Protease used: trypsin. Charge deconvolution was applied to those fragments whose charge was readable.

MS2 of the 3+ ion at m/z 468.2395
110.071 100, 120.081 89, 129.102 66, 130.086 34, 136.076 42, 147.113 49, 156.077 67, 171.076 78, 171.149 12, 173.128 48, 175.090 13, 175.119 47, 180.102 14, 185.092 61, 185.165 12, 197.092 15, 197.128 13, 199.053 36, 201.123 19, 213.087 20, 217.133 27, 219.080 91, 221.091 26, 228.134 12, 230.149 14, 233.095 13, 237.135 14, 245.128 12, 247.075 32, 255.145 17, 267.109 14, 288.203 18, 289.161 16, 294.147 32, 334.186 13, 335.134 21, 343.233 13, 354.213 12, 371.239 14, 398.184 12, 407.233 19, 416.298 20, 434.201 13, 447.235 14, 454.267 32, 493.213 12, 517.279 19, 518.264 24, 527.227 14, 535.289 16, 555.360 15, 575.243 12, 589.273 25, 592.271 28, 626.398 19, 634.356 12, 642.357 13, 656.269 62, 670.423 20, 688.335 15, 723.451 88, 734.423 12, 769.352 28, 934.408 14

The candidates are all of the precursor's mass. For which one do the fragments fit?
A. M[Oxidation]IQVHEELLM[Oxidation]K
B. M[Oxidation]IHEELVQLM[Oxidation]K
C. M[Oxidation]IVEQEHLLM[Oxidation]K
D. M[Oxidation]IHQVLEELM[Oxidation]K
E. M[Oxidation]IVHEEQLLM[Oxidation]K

Selected: B, M[Oxidation]IHEELVQLM[Oxidation]K. Matching the b and y ions to the spectrum gives 3 for A, 9 for B, 3 for C, 4 for D and 3 for E.

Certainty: 98%
Labelled peaks: H immonium at 110.071, y1-H2O+ at 129.102, b5+ at 656.269, y1+ at 147.113, y1-NH3+ at 130.086, y2+ at 294.147, b5-CH4SO+ at 592.271, b6+ at 769.352, y4-NH3+ at 518.264, y3+ at 407.233, y4-H2O+ at 517.279, y4+ at 535.289, y2-CH4SO+ at 230.149, b4+ at 527.227, y3-CH4SO+ at 343.233, b2-CH4SO+ at 197.128, b3-CH4SO+ at 334.186, b3+ at 398.184, y5+ at 634.356